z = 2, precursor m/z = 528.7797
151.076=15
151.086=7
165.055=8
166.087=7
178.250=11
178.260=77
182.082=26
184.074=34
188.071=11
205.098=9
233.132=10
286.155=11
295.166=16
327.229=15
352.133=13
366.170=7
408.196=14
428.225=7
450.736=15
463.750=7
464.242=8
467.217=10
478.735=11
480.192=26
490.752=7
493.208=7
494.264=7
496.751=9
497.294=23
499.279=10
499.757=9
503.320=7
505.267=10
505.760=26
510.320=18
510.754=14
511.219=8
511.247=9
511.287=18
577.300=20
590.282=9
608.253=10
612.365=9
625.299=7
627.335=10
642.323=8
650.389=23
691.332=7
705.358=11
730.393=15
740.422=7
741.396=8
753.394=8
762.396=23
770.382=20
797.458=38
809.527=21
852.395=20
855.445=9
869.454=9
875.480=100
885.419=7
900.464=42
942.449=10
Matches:
1. GVFKSGWLY (confidence 99%)
Mods: none
Calculated mass: 1055.5440 Da
Precursor error: +0.8 ppm
Bonds covered: 5 of 8
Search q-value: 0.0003
Taxon: Homo sapiens
Neutral mass: 1055.545 Da
Order not fixed by the main ion series: G1-V2, S5-W7
Peak assignments: 182.082 [y1], 286.155 [b3-H2O], 295.166 [y2], 450.736 [y7++], 625.299 [y5], 753.394 [y6], 762.396 [b7], 875.480 [b8], 900.464 [y7]
Apparently also in the isolation window: LSTFQQM[+15.9949]W [z=2] - 205.098 [y1], 352.133 [y2], 480.192 [y3], 577.300 [b5], 608.253 [y4], 705.358 [b6], 852.395 [b7]

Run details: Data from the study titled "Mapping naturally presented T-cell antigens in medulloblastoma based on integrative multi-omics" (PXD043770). The sample material stems from Homo sapiens. Recorded for this sample: material: brain tumor tissue; clinical group: medulloblastoma; extract: HLA class I immunoprecipitation (W6/32). The spectra come from peptides that were not subjected to protease digestion. For these measurements the instrument was Orbitrap Fusion Lumos and fragmentation was done by CID.